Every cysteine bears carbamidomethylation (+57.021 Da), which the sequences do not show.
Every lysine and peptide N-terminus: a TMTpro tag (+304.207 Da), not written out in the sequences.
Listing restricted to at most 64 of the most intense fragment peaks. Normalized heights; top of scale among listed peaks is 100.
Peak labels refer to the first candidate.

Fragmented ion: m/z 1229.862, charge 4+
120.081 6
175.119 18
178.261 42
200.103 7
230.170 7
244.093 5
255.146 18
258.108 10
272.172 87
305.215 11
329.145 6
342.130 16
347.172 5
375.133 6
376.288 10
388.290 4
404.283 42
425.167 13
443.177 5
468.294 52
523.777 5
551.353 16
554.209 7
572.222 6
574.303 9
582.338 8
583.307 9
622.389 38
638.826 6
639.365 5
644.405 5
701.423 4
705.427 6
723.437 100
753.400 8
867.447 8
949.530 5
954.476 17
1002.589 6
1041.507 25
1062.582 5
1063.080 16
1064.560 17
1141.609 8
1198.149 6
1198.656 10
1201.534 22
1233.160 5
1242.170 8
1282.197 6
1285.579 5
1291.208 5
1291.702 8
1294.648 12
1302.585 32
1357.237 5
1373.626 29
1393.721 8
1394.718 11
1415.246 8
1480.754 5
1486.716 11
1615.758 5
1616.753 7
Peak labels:
120.081 → imm F
175.119 → y1
200.103 → int AQ
244.093 → int DQ
255.146 → y2-NH3
258.108 → int QE
272.172 → y2
305.215 → intact tag
329.145 → int AQE
342.130 → int PED
347.172 → int QFA
375.133 → int MDQ
376.288 → a1
404.283 → b1
443.177 → int TPED
468.294 → y4
551.353 → b2
572.222 → int PEDTE
582.338 → y5
622.389 → b3
639.365 → y6
644.405 → int PNK
701.423 → int PNKG
705.427 → b4-H2O
723.437 → b4
753.400 → y7
867.447 → y8
949.530 → b6
954.476 → y9
1041.507 → y10
1062.582 → b14²⁺
1064.560 → b7
1141.609 → b16²⁺
1198.149 → b17²⁺
1198.656 → b17²⁺ isotope
1201.534 → y11
1233.160 → b18-NH3²⁺
1282.197 → b19-H2O²⁺
1291.208 → b19²⁺
1291.702 → b19²⁺ isotope
1294.648 → b9
1302.585 → y12
1373.626 → y13
1393.721 → b10
1394.718 → b10 isotope
1480.754 → b11
1486.716 → y14
1615.758 → y15
1616.753 → y15 isotope
Peptide: VFATPEDTEVSPNKGTLSVMDQFAQEIATCSSNNGNPVPR
Confidence in the match: 99%
Not ruled out: none close
PTMs: only the fixed ones
Chemical formula: C198[13C]14H337N53[15N]4O72S2
Theoretical neutral mass: 4915.4254 Da
Matched intensity: 84%
Taxon: Mus musculus
Measured neutral mass: 4915.419 Da
Order not shown by the fragments: P5-E6, T8-E9, P12-K14, G15-T16, S18-V19, M20-Q25, P37-V38

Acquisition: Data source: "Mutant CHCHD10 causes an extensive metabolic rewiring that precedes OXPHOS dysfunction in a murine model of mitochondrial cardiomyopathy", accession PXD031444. Sampled organism(s): Mus musculus. The sample: material: heart. The enzyme used for digestion was trypsin. Measured on Orbitrap Fusion Lumos (HCD).